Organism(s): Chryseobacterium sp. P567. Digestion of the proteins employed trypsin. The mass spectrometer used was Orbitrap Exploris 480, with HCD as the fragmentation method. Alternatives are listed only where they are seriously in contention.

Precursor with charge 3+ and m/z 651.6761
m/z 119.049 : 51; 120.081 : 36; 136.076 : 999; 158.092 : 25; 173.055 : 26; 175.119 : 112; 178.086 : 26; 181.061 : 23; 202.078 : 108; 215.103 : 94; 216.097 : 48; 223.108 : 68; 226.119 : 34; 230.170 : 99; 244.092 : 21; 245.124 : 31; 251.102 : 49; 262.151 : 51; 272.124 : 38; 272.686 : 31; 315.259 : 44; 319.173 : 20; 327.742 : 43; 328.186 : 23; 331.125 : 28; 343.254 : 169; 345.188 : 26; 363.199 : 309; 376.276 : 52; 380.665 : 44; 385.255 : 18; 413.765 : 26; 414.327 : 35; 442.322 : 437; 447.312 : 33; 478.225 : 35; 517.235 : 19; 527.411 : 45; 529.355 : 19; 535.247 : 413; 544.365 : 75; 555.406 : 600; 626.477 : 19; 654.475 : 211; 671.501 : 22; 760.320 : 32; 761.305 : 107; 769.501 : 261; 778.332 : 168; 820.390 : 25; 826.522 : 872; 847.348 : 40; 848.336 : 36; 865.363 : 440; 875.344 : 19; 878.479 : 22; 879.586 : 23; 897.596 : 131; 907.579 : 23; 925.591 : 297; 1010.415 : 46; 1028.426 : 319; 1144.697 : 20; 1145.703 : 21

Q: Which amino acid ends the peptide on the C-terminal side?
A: Arginine, written R.

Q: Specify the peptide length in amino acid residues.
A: 16 residues in total.

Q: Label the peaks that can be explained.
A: y1 +R = 175.119, y2 +S = 262.151, y3 +T = 363.199, y4 +D = 478.225, y5 +G = 535.247, y7 +QD = 778.332, y8 +S = 865.363, y9 +Y = 1028.426, b1 +[+229.1629]-L = 343.254, b2 +V = 442.322, b3 +I = 555.406, b4 +V = 654.475, b5 +D = 769.501, b6 +G = 826.522, b7 +V = 925.591, y1-NH3 = 158.092, y2-NH3 = 245.124, y3-H2O = 345.188, y5-H2O = 517.235, y7-H2O = 760.320, y7-NH3 = 761.305, y7-H2O^2 = 380.665, y8-H2O = 847.348, y8-NH3 = 848.336, y9-H2O = 1010.415, b7-H2O = 907.579, a1 = 315.259, a2 = 414.327, a3 = 527.411, a4 = 626.477, a7 = 897.596, DG internal = 173.055, VD internal = 215.103, SQ internal = 216.097, YS-CO internal = 223.108, QD internal = 244.092, YS internal = 251.102, VDG internal = 272.124, IVD internal = 328.186, SQD internal = 331.125, imm(Y) = 136.076, intact tag = 230.170

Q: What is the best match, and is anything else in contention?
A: {"[+229.1629]-LVIVDGVYSQDGDTSR": "99%"}

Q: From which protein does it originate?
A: Aminotransferase class I/II-fold pyridoxal phosphate-dependent enzyme (EU348_21135, A0A411DT26, Chryseobacterium indologenes), residues 198 to 213.

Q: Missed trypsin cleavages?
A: No missed cleavages.

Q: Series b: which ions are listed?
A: b1, b2, b3, b4, b5, b6 and b7.

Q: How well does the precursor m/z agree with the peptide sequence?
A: The expected m/z is 651.6757, making the error +0.6 ppm.